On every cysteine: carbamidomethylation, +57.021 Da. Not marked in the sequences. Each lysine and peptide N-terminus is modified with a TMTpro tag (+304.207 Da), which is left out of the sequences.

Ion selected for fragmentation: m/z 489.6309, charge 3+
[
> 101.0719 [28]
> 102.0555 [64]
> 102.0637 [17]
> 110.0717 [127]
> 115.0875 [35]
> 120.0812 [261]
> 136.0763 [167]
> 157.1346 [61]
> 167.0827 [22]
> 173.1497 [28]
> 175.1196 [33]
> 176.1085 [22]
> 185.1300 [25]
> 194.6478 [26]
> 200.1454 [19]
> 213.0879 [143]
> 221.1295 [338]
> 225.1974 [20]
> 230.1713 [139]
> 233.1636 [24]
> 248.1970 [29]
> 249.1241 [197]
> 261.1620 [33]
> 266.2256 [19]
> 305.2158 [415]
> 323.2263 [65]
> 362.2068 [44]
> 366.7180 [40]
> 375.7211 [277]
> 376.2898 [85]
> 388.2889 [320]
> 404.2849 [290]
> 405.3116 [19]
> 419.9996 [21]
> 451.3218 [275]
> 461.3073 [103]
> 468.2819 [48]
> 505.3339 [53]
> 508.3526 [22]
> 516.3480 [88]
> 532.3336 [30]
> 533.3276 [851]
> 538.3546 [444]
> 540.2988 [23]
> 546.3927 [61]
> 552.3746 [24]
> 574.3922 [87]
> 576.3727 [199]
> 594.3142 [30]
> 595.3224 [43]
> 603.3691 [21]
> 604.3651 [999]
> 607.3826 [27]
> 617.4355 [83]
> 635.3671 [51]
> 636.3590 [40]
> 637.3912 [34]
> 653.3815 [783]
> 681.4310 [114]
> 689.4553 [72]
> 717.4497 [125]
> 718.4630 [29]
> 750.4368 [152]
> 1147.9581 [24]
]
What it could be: {"ALDLPDSK": "70%"}
Observed mass: 1465.871 Da
Peak labels: 604.3651 b3, 653.3815 y3, 538.3546 y2, 305.2158 whole tag, 375.7211 y4++, 451.3218 y1, 576.3727 a3, 750.4368 y4, 213.0879 PD internal, 717.4497 b4, 689.4553 a4, 635.3671 y3-H2O, 636.3590 y3-NH3, 366.7180 y4-H2O++

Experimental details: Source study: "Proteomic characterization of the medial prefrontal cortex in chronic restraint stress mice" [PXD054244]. The sample derives from Mus musculus. Sample details: material: medial prefrontal cortex. The proteins had been digested by trypsin. Spectrometer: Orbitrap Fusion Lumos.